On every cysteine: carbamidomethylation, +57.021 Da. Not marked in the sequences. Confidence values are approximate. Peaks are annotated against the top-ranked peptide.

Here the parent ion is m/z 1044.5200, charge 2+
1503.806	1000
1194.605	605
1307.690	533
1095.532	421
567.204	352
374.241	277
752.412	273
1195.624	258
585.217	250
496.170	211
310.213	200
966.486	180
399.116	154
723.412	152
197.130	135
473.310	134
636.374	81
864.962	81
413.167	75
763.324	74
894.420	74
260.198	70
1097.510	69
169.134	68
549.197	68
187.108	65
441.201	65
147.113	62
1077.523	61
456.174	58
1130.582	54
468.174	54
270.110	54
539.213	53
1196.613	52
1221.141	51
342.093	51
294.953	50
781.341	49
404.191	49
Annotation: y1 (147.113) | int PV-CO (169.134) | int PV (197.130) | y2 (260.198) | int DGP (270.110) | int PVI (310.213) | b3-H2O (342.093) | y3 (374.241) | b4-H2O (399.116) | y4 (473.310) | b5-H2O (496.170) | b6-H2O (567.204) | b6 (585.217) | y5 (636.374) | y6 (723.412) | y13++ (752.412) | b8-H2O (763.324) | b8 (781.341) | y16++ (864.962) | b9 (894.420) | y8 (966.486) | y9-H2O (1077.523) | y9 (1095.532) | y10 (1194.605) | y11 (1307.690) | y13 (1503.806)
Proposed peptide: EDDGPAPVIVENESYVNLK
Reliability: 90%
Modifications: none | Elemental formula: C91H142N22O34 | Theoretical neutral mass: 2087.0059 Da | Error: +9.4 ppm | Explained intensity: 85% | Cleavages seen: 12 of 18 | Source protein: Putative ATP-dependent RNA helicase DHX57 (DHX57, Q6P158) | Protein positions: 482-500 | Organism: Homo sapiens | Residues whose order the peaks leave open: E1-D3, G4-A6, P7-V8, N12-E13

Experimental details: Sample from Homo sapiens. Frag. method: HCD.